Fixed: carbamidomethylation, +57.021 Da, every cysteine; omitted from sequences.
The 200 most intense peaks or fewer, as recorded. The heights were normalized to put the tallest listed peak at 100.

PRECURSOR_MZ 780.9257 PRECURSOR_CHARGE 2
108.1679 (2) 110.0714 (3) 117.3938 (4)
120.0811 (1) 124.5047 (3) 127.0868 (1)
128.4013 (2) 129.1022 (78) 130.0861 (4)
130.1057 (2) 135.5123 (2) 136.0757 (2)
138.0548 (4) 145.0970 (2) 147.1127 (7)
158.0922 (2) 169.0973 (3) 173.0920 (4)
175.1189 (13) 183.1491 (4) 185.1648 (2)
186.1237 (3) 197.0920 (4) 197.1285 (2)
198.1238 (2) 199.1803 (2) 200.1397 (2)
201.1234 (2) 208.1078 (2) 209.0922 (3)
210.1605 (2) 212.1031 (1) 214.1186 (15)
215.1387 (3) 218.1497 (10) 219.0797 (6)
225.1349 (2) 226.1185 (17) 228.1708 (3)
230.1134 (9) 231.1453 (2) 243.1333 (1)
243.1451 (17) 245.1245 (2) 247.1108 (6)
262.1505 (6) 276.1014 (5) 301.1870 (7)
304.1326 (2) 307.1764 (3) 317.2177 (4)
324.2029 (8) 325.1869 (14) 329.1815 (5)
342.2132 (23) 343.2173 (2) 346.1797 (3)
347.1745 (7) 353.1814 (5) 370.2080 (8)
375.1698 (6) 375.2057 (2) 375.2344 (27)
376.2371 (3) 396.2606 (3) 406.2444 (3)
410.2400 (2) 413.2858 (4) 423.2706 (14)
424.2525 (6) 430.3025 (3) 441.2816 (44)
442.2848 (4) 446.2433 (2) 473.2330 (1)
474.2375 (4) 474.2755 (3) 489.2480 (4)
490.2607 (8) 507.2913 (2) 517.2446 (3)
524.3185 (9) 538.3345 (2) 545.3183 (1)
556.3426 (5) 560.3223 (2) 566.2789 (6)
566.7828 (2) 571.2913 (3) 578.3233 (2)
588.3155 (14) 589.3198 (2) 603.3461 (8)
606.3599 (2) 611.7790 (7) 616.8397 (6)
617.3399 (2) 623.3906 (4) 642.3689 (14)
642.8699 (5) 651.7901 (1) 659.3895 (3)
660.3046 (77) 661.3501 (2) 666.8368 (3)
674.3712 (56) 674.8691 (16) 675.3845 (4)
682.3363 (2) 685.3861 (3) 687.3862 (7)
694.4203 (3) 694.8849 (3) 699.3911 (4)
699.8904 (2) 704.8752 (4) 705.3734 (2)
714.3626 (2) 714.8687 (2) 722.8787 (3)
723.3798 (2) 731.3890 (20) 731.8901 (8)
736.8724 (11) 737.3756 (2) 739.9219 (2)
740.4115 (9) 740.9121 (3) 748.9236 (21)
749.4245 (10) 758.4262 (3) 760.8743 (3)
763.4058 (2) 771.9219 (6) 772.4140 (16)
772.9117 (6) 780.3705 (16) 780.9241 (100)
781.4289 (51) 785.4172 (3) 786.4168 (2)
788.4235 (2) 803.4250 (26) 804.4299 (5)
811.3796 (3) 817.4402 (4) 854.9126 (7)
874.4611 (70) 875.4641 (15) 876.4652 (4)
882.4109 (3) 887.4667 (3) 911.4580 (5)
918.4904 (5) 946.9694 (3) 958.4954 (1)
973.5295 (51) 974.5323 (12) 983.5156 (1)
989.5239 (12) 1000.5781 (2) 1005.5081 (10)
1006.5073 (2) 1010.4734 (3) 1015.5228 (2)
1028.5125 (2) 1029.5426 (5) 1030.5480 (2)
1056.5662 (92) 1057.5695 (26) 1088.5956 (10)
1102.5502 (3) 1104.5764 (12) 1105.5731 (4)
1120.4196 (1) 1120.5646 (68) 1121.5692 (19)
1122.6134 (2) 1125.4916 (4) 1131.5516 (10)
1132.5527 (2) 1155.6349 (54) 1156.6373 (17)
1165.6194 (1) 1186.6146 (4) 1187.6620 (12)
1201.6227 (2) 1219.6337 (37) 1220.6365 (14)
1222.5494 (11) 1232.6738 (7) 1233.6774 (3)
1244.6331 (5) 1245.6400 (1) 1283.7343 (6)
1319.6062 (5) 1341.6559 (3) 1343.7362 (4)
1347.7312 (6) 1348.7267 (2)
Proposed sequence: VNKVM(ox)VAEALDISR
Chance of being right: 0.99
Molecular formula: C66H117N19O22S
Share of listed intensity explained: 61%
Bonds covered: 13 of 13
Organism: Homo sapiens
Observed mass: 1559.837 Da
Residues the ladder does not order: none
Peak assignments: y1-NH3 (158.09) | y1 (175.12) | a2 (186.12) | b2-NH3 (197.09) | IS internal (201.12) | b2 (214.12) | KV internal (228.17) | NK internal (243.15) | y2-NH3 (245.12) | VM(ox) internal (247.11) | y2 (262.15) | b3-H2O (324.20) | b3-NH3 (325.19) | b3 (342.21) | b3 iso1 (343.22) | VM(ox)V internal (346.18) | KVM(ox) internal (375.21) | y3 (375.23) | y3 iso1 (376.24) | a4 (413.29) | b4-H2O (423.27) | b4-NH3 (424.25) | b4 (441.28) | b4 iso1 (442.28) | y4-NH3 (473.23) | KVM(ox)V internal (474.28) | NKVM(ox) internal (489.25) | y4 (490.26) | b5-CH4SO (524.32) | a5 (560.32) | b5-NH3 (571.29) | b5 (588.32) | b5 iso1 (589.32) | y5 (603.35) | b6-CH4SO (623.39) | a6 (659.39) | b6 (687.39) | b7-CH4SO (694.42) | y13-CH4SO++ (699.39) | y13-CH4SO++ iso1 (699.89) | y13-NH3++ (722.88) | y13-NH3++ iso1 (723.38) | y13++ (731.39) | y13++ iso1 (731.89) | b7-H2O (740.41) | precursor-CH4SO++ (748.92) | precursor-CH4SO++ iso1 (749.42) | b7 (758.43) | precursor-H2O++ (771.92) | precursor-NH3++ (772.41) | precursor-NH3++ iso1 (772.91) | precursor++ (780.92) | precursor++ iso1 (781.43) | y7-H2O (785.42) | y7-H2O iso1 (786.42) | y7 (803.43) | y7 iso1 (804.43) | y8 (874.46) | y8 iso1 (875.46) | y8 iso2 (876.47) | b8 (887.47) | b9 (958.50) | y9 (973.53) | y9 iso1 (974.53) | y10-CH4SO (1056.57) | y10-CH4SO iso1 (1057.57) | y10-H2O (1102.55) | y10 (1120.56) | y10 iso1 (1121.57) | b11-CH4SO (1122.61) | y11-CH4SO (1155.63) | y11-CH4SO iso1 (1156.64) | b11 (1186.61) | y11-H2O (1201.62) | y11 (1219.63) | y11 iso1 (1220.64) | y12-CH4SO (1283.73) | y12 (1347.73) | y12 iso1 (1348.73)
Further peaks fit a co-eluting peptide: AM(ox)GVVVATGVNTEIGK, 2+, precursor 781.42. Ions: y1 (147.11) | b2 (219.08) | b3 (276.10) | y3 (317.22) | b4 (375.17) | b5 (474.24) | y6 (661.35) | y8 (817.44) | y9 (918.49) | y10 (989.52) | b11 (1015.52) | y11 (1088.60) | y12 (1187.66)

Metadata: This one is from Homo sapiens. The sample: material: right atrium biopsy; clinical group: mitral valve regurgitation; fraction: 7. Enzymatic digestion was performed using trypsin. Instrument: Q Exactive (fragmentation by HCD).